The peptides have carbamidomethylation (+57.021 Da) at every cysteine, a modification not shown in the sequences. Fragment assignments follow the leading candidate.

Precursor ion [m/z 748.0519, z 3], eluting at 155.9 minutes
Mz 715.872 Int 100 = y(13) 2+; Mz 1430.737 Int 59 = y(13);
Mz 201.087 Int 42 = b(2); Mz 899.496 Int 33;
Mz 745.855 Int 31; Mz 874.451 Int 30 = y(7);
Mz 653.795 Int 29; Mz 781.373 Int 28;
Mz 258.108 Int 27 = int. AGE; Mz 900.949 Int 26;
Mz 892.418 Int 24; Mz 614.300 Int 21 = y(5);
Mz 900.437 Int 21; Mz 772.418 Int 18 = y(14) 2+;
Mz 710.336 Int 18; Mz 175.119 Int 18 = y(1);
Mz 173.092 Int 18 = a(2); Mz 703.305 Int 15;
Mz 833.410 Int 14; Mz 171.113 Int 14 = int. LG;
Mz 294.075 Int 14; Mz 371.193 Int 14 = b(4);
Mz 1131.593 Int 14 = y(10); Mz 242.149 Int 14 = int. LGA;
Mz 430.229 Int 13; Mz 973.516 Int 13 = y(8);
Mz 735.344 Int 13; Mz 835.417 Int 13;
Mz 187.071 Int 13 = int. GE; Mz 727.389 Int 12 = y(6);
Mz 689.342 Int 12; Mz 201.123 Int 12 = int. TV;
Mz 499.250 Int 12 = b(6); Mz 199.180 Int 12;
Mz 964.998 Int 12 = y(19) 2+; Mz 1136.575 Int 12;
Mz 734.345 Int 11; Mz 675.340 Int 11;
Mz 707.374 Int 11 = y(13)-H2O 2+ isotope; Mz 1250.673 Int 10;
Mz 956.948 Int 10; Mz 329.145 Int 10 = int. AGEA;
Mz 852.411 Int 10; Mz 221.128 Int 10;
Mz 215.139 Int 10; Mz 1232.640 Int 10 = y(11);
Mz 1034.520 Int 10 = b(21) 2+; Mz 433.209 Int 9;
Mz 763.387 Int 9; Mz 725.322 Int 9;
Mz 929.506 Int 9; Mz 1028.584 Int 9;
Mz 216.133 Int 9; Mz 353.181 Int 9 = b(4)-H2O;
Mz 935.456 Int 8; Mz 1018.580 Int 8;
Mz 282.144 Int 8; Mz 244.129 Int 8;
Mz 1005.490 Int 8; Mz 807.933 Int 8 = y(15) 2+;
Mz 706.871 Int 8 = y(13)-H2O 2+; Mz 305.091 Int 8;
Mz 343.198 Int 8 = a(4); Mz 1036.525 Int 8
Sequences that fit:
  AELGAGEALPTTGTVFLSTHNR	0.99
PTMs: none; Elemental formula: C97H156N28O33; Theoretical neutral mass: 2241.1390 Da; Precursor mass error: -2.3 ppm; Explained intensity: 51%; Cleavages seen: 14 of 21; Measured neutral mass: 2241.134 Da; Order taken from the database: A1-E2, A5-G6, P10-T11, G13-T14, S18-N21

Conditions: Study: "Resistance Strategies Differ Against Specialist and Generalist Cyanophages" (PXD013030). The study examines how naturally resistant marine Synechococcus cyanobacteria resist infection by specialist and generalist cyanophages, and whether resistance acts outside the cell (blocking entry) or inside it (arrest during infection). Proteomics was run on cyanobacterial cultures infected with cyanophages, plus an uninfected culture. Sample conditions: organism: Synechococcus; treatment: cyanophage infection. Cleavage enzyme: trypsin. Spectra from Q Exactive, fragmentation method HCD.